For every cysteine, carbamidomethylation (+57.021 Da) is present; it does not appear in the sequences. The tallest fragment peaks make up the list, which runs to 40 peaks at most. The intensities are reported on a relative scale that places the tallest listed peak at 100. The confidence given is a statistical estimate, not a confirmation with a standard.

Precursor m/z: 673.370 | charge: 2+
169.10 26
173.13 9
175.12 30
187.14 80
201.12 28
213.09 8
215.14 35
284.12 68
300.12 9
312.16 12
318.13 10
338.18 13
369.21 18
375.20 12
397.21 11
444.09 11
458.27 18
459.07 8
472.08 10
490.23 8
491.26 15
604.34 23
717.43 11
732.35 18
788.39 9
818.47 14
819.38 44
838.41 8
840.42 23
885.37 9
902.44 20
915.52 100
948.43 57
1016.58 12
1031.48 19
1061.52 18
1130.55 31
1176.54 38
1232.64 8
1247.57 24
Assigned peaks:
y8: 915.52
y1: 175.12
b2: 201.12
y5: 604.34
y8++: 458.27
y4: 491.26
y7: 818.47
b3-H2O: 312.16
y9: 1016.58
y6: 717.43
SET internal: 318.13
a2: 173.13
SET-H2O internal: 300.12
y11: 1232.64
Possible sequences:
* LSETPTLLTNTR (99%)
Modified residues: none; Matched intensity: 32%; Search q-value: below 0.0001; Protein match: Uncharacterized protein aq_545 (aq_545, O66822); Residues: 41-52; Observed mass: 1344.725 Da; Residues the ladder does not order: T9-T11

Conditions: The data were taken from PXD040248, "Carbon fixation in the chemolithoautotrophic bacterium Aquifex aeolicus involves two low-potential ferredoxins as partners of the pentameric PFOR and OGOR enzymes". The sample material stems from Aquifex aeolicus. Cleavage enzyme: trypsin. How were the spectra acquired? On Q Exactive, using HCD.